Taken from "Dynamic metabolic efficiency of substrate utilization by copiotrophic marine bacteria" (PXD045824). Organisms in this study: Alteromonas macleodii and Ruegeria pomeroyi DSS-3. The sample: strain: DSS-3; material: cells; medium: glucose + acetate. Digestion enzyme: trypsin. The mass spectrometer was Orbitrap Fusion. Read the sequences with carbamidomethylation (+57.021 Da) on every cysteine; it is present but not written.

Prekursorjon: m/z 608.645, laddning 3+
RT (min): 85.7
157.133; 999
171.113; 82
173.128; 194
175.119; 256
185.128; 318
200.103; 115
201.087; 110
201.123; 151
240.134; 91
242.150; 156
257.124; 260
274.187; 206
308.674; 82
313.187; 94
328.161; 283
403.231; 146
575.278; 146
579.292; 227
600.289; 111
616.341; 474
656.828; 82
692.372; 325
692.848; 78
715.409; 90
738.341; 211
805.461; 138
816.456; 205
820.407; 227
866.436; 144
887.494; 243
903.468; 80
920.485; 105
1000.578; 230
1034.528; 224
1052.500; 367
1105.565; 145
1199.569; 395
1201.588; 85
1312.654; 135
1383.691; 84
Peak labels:
a2 157.133
IG internal 171.113
y1 175.119
b2 185.128
AQ internal 200.103
b3 242.150
GAQ internal 257.124
y2 274.187
b4 313.187
GAQA internal 328.161
y3 403.231
y5 575.278
y10²⁺ 600.289
y11²⁺ 656.828
y6 738.341
y15²⁺ 820.407
y7 866.436
y9 1052.500
y10 1199.569
y11 1312.654
y12 1383.691
Best match: AIGAQALFGEKYGDEVR
Match probability: 0.99
Mods: none | Chemical formula: C81H126N22O26 | Explained intensity: 60% | Cleavages seen: 13 of 16 | Protein: Alanine--tRNA ligase (alaS, Q5LRU1) | Location: 641-657 | Observed mass: 1822.913 Da
Another precursor seems to contribute: LSGYAETVLATVPESKR/3 at m/z 607.66, with b2 201.123, y5 616.341, y6 715.409, y7 816.456, y8 887.494, y9 1000.578